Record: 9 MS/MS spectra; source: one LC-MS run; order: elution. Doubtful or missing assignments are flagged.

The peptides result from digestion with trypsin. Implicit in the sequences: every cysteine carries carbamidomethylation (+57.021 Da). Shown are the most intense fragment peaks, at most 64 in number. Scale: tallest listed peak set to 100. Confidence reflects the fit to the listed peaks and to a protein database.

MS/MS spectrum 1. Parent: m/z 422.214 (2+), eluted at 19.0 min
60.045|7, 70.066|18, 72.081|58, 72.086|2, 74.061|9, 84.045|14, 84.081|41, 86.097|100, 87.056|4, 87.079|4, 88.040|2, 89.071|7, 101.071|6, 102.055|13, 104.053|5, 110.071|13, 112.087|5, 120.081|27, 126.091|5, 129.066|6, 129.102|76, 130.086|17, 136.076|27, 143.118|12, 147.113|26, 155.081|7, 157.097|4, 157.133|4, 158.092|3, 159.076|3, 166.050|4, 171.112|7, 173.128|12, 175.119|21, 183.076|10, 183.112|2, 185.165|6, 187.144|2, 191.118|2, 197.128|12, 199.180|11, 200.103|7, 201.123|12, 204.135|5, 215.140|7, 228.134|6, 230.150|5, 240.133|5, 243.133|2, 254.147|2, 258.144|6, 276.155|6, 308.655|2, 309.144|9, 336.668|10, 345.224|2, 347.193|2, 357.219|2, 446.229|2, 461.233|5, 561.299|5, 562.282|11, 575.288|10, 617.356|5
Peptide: (pyro)-QAVTNAEK
Estimated confidence: 95%
Other possibilities: n/a
What each peak is: 129.102 (y1-H2O), 72.081 (Imm-V), 84.081 (Imm-K-NH3), 147.113 (y1), 130.086 (y1-NH3), 84.045 (a1), 102.055 (Imm-E), 562.282 (y5), 183.076 (b2), 74.061 (Imm-T), 155.081 (a2), 276.155 (y2), 101.071 (Imm-Q), 258.144 (y2-H2O), 461.233 (y4), 166.050 (b2-NH3), 87.056 (Imm-N), 347.193 (y3), 254.147 (a3)

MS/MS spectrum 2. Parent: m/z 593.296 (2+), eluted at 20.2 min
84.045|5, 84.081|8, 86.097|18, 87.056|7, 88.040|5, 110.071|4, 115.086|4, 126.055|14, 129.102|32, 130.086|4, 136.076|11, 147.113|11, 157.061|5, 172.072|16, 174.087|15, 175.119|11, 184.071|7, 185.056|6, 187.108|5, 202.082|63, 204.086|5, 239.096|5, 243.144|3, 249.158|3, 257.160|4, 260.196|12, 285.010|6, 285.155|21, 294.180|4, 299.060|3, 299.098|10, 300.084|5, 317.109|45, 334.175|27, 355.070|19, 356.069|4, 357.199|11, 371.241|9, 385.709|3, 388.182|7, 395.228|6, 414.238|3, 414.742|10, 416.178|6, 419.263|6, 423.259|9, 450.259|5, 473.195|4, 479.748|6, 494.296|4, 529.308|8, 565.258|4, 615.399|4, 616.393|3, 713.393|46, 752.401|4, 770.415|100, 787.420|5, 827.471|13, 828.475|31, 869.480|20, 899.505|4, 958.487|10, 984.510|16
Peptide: unknown

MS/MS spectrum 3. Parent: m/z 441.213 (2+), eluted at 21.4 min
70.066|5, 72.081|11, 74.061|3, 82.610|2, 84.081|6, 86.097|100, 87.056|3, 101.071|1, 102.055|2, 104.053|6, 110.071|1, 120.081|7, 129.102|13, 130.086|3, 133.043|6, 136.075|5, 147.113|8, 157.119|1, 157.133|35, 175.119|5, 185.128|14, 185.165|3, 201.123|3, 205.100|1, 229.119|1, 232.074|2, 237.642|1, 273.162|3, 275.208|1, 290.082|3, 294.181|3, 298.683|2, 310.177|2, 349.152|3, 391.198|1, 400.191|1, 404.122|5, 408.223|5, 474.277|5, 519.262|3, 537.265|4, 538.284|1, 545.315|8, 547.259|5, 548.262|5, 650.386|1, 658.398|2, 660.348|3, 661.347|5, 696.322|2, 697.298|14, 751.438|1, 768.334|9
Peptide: LACENFK
Estimated confidence: 95%
Other possibilities: n/a
What each peak is: 86.097 (Imm-L/I), 157.133 (a2), 697.298 (y5), 185.128 (b2), 129.102 (y1-H2O), 768.334 (y6), 147.113 (y1), 120.081 (Imm-F), 84.081 (Imm-K-NH3), 133.043 (Imm-C(cam)), 408.223 (y3), 404.122 (internal-CEN), 537.265 (y4), 294.181 (y2), 87.056 (Imm-N), 130.086 (y1-NH3), 349.152 (y5++), 290.082 (internal-CE), 232.074 (internal-AC), 102.055 (Imm-E), 391.198 (y3-NH3)

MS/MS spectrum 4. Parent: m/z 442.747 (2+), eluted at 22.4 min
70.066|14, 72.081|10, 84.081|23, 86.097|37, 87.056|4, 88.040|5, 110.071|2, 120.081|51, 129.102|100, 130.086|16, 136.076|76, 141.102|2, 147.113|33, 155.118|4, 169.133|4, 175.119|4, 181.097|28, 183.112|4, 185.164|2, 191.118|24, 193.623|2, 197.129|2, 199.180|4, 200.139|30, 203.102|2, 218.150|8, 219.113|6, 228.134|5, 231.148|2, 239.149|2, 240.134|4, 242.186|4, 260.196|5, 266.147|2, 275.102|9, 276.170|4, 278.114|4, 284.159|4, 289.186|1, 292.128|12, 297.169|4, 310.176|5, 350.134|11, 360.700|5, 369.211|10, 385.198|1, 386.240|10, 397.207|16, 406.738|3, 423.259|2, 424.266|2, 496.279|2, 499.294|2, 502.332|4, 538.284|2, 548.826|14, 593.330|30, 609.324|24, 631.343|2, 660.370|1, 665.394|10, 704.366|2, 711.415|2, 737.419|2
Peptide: FKEGYIK
Estimated confidence: 65%
Other possibilities: n/a
What each peak is: 129.102 (y1-H2O), 136.076 (Imm-Y), 120.081 (Imm-F), 86.097 (Imm-L/I), 147.113 (y1), 609.324 (y5), 84.081 (Imm-K-NH3), 130.086 (y1-NH3), 350.134 (internal-EGY), 369.211 (y6++), 260.196 (y2), 360.700 (y6-NH3++), 242.186 (y2-H2O), 276.170 (b2), 423.259 (y3), 737.419 (y6)

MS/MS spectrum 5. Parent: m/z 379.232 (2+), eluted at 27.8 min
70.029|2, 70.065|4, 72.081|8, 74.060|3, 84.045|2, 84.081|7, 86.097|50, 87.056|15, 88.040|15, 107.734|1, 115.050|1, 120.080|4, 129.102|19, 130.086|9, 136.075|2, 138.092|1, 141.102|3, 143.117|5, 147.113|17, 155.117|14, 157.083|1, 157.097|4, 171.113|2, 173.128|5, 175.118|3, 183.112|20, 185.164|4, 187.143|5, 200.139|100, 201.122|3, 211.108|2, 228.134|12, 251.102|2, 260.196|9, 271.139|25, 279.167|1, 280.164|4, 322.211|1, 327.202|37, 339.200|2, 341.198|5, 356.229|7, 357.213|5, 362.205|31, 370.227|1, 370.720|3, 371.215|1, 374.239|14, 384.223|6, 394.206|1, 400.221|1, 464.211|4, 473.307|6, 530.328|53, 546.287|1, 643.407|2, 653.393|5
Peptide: NLGVNIK
Estimated confidence: 95%
Other possibilities: n/a
What each peak is: 200.139 (a2), 530.328 (y5), 86.097 (Imm-L/I), 327.202 (internal-VNI), 271.139 (internal-GVN), 129.102 (y1-H2O), 147.113 (y1), 87.056 (a1), 374.239 (y3), 228.134 (b2), 130.086 (y1-NH3), 260.196 (y2), 72.081 (Imm-V), 84.081 (Imm-K-NH3), 356.229 (y3-H2O), 473.307 (y4), 384.223 (b4), 357.213 (y3-NH3), 143.117 (internal-LG-CO), 157.097 (internal-GV), 370.720 (prec-NH3++), 643.407 (y6), 171.113 (internal-LG), 211.108 (b2-NH3), 322.211 (y6++), 370.227 (prec-H2O++)

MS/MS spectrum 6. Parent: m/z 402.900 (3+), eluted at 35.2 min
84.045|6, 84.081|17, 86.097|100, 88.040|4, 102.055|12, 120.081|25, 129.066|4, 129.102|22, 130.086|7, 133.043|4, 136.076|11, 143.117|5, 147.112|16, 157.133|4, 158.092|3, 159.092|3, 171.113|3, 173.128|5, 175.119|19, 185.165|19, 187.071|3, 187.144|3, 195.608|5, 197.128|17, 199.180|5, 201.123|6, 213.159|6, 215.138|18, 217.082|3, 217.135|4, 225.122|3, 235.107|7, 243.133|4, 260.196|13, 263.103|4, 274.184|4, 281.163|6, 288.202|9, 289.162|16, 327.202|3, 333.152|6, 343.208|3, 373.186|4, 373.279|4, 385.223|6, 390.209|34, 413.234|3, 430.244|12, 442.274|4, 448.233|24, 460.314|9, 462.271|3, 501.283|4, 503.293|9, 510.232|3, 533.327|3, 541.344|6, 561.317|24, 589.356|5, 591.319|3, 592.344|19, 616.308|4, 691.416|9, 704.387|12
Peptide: YKGILEITGGR
Estimated confidence: 75%
Other possibilities: n/a
What each peak is: 86.097 (Imm-L/I), 390.209 (y4), 175.119 (y1), 84.081 (Imm-K-NH3), 289.162 (y3), 102.055 (Imm-E), 136.076 (Imm-Y), 503.293 (y5), 84.045 (Imm-E-H2O), 195.608 (y4++), 373.186 (y4-NH3), 158.092 (y1-NH3), 462.271 (b4)

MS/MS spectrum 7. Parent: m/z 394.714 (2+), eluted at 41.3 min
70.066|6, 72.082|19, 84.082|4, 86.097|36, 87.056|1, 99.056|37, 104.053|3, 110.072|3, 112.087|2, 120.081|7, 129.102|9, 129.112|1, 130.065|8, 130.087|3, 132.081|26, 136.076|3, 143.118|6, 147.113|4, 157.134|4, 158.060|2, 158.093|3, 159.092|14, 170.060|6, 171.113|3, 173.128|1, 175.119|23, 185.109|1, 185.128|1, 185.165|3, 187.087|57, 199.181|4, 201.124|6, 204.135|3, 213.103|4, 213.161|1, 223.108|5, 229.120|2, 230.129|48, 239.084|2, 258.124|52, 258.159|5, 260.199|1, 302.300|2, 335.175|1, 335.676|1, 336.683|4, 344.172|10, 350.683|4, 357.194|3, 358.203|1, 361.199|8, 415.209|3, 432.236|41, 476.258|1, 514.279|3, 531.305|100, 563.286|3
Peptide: unidentified

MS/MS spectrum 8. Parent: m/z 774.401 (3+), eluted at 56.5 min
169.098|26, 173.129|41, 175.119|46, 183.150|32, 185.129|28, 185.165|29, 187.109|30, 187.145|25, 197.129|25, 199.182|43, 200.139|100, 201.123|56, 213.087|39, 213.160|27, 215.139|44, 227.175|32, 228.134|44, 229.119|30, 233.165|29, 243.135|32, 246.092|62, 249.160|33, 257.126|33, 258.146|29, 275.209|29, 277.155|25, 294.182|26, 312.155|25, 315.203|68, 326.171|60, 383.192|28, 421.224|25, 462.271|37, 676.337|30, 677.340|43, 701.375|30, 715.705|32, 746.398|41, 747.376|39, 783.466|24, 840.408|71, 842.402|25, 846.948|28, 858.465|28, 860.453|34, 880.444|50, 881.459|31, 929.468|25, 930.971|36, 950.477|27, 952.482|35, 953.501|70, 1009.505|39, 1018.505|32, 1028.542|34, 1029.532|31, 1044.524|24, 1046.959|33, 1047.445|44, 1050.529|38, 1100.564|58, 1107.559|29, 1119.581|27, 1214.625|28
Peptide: none found

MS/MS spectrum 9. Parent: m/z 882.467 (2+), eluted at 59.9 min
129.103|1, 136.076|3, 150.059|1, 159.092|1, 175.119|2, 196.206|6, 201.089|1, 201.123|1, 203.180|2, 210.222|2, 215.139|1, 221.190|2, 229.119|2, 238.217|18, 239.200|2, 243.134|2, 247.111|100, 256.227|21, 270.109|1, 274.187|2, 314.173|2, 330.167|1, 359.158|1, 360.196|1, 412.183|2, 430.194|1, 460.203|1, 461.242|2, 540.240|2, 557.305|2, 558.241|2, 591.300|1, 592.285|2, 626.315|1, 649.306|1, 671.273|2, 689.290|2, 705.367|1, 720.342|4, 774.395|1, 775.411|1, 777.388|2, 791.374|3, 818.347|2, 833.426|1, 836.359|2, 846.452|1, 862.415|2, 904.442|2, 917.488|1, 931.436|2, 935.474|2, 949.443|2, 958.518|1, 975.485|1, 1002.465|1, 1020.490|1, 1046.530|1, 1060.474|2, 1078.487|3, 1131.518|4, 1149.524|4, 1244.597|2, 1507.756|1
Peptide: unknown